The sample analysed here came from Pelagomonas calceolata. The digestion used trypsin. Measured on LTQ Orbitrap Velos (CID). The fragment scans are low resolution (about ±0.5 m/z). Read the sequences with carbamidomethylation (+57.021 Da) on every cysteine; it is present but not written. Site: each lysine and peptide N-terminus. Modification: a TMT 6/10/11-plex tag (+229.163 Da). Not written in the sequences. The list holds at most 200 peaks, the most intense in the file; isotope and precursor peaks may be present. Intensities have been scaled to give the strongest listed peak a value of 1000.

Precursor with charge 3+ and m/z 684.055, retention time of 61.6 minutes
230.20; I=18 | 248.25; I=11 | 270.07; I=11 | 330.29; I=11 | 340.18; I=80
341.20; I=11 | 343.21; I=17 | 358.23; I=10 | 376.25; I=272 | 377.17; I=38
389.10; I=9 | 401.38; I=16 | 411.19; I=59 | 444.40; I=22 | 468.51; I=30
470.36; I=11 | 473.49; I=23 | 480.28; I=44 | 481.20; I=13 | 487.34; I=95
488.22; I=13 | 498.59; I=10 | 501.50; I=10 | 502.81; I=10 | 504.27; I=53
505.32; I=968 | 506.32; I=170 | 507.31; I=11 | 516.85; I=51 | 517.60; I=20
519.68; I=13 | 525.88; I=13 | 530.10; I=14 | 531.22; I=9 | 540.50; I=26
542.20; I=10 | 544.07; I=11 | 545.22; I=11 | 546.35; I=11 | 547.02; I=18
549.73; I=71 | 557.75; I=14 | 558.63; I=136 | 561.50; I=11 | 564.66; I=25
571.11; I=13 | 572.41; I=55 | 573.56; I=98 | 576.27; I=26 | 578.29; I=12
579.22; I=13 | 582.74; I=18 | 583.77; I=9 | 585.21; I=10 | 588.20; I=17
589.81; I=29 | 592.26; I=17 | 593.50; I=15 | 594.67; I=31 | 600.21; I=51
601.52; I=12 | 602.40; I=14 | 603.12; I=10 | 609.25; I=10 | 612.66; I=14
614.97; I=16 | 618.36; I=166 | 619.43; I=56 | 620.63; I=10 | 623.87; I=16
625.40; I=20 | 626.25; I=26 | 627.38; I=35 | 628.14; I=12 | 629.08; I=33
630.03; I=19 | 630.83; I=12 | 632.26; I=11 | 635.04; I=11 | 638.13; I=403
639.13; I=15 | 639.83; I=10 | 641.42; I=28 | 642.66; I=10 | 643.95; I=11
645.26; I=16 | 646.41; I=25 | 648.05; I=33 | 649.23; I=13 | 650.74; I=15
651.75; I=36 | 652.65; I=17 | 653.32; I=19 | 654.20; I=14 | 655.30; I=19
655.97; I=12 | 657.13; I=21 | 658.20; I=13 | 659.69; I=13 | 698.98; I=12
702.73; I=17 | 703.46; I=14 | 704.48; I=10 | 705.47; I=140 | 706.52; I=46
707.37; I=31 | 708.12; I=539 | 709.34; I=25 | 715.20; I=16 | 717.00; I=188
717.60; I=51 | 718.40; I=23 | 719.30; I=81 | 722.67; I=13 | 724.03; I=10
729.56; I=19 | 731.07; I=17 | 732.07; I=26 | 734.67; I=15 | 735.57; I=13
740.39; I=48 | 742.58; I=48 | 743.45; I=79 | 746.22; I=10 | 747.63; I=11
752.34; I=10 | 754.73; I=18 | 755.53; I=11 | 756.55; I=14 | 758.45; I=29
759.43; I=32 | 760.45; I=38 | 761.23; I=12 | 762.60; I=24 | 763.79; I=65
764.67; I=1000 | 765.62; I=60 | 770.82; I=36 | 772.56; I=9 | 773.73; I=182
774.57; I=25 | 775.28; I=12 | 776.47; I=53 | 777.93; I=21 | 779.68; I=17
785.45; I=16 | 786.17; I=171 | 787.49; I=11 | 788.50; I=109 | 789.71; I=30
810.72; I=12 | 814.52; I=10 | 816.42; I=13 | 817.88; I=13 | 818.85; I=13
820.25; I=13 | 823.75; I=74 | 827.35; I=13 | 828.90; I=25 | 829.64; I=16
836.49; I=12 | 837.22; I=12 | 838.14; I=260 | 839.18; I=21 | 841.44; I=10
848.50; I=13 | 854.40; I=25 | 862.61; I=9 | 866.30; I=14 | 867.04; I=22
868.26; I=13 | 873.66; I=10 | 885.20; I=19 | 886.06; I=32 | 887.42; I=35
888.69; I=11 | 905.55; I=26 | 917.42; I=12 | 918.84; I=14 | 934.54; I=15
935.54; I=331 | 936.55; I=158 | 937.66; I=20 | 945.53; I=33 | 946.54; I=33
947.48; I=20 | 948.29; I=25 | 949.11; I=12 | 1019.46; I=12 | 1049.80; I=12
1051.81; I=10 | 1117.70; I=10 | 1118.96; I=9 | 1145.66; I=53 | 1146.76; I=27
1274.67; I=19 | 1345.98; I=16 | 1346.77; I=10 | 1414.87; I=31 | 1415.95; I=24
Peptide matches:
* LTGASEFPIEASLEK - very strong, 99%
Molecular formula: C87[13C]8H154N18[15N]2O29 | Theoretical neutral mass: 2049.1400 Da | Matched intensity: 62% | Source protein: Monogalactosyldiacylglycerol synthase (PCAL00307_LOCUS4178, A0A7S3ZNR8) | Protein's organism: Pelagomonas calceolata | Measured neutral mass: 2049.143 Da | Order taken from the database: L1-T2, G3-A4, S5-E6
Peak assignments: y(1) at 376.25, y(1)+i at 377.17, b(2) at 444.40, y(2)-H2O at 487.34, y(2)-H2O+i at 488.22, y(2) at 505.32, y(2)+i at 506.32, b(8)(2+) at 516.85, y(8)(2+) at 558.63, b(4) at 572.41, b(9)(2+) at 573.56, y(3) at 618.36, y(3)+i at 619.43, b(10)(2+) at 638.13, b(5)-H2O at 641.42, y(4) at 705.47, y(4)+i at 706.52, b(12)-H2O(2+) at 708.12, b(12)(2+) at 717.00, y(5)-H2O at 758.45, y(5)-NH3 at 759.43, b(13)-H2O(2+) at 764.67, b(13)(2+) at 773.73, y(5) at 776.47, b(6) at 788.50, b(14)(2+) at 838.14, y(6) at 905.55, b(7) at 935.54, b(7)+i at 936.55, b(9) at 1145.66, b(9)+i at 1146.76